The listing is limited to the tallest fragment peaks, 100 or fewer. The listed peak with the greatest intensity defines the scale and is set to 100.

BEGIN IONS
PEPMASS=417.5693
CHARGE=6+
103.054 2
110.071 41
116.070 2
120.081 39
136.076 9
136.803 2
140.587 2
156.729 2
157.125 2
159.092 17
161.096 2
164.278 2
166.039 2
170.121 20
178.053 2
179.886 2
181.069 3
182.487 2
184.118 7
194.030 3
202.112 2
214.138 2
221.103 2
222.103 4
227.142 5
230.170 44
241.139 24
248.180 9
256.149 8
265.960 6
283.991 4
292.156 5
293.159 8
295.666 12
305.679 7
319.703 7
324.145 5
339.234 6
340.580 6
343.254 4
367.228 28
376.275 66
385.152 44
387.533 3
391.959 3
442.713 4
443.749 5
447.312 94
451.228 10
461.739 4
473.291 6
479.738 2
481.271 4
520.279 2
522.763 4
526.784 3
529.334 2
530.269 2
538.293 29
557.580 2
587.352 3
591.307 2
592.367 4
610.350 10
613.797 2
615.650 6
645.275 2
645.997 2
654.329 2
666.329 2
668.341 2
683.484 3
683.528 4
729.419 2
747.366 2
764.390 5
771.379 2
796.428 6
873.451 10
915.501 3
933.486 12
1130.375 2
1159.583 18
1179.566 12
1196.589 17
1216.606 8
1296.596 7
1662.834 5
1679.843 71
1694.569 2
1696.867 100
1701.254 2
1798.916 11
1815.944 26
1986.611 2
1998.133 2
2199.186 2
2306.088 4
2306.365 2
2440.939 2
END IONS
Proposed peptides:
1. (tmt)-HNGPEHWHK(tmt)DFPIAK(tmt) [high, 99%]
Modifications: a TMT 6/10/11-plex tag on the N-terminus, a TMT 6/10/11-plex tag on K9 and a TMT 6/10/11-plex tag on K15 | Monoisotopic mass: 2499.3744 Da | Share of listed intensity explained: 60% | Backbone bonds with an ion: 8 of 14 | Protein's organism: Homo sapiens | Precursor neutral mass: 2499.372 Da
Assignments:
immonium H 110.071
immonium F 120.081
immonium W 159.092
b(1)++ 184.118
tag ion 230.170
b(2)++ 241.139
int. HW 324.145
a(1) 339.234
b(1) 367.228
y(1) 376.275
b(6)-NH3++ 442.713
y(2) 447.312
b(6)++ 451.228
int. K(tmt)D 473.291
b(2) 481.271
b(3)-H2O 520.279
b(3) 538.293
int. HK(tmt)D 610.350
b(5)-NH3 747.366
b(5) 764.390
int. WHK(tmt)D 796.428
b(10)-NH3 1679.843
b(10) 1696.867

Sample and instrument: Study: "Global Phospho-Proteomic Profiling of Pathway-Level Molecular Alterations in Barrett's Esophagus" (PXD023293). Sample: Homo sapiens. Sample conditions: material: esophageal biopsy; multiplexed: Barrett's esophagus, paired adjacent normal and non-Barrett's control biopsies. Proteins were subjected to digestion with trypsin. The instrument was Q Exactive HF-X. Processing: isotope clusters collapsed and converted to charge 1; other peaks left as measured.